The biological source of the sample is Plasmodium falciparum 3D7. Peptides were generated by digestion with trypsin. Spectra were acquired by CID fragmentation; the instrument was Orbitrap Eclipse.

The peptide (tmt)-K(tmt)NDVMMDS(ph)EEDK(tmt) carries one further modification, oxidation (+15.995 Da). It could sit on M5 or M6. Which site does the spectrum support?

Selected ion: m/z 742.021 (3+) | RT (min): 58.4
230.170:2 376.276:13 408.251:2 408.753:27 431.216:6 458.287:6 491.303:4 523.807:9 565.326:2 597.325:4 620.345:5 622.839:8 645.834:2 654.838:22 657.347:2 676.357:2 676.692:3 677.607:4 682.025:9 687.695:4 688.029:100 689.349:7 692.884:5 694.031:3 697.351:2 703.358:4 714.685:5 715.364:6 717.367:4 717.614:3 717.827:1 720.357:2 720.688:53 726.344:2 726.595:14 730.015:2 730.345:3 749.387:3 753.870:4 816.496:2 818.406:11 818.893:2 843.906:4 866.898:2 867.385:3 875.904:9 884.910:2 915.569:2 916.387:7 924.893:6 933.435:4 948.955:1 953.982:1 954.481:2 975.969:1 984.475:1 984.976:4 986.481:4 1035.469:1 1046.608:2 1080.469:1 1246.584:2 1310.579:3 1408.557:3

With the modification on M6 there is a fit to b5^2 at 523.807 and b5 at 1046.608; with it on M5 there is not. The location is M6: (tmt)-K(tmt)NDVMM(ox)DS(ph)EEDK(tmt).

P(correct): 99%
Assignments:
230.170	whole tag
376.276	y1
408.753	b3^2
458.287	b4^2
491.303	y2
523.807	b5^2
597.325	b6^2
620.345	y3
645.834	b7-H2O^2
654.838	b7^2
689.349	b8-H3PO4^2
720.688	precursor-CH4SO^3
749.387	y4
753.870	b9-H3PO4^2
816.496	b3
818.406	y5-H3PO4
867.385	b10^2
875.904	b11-H3PO4^2
915.569	b4
916.387	y5
924.893	b11^2
933.435	y6-H3PO4
1046.608	b5
1080.469	y7-H3PO4
1310.579	y9-H3PO4
1408.557	y9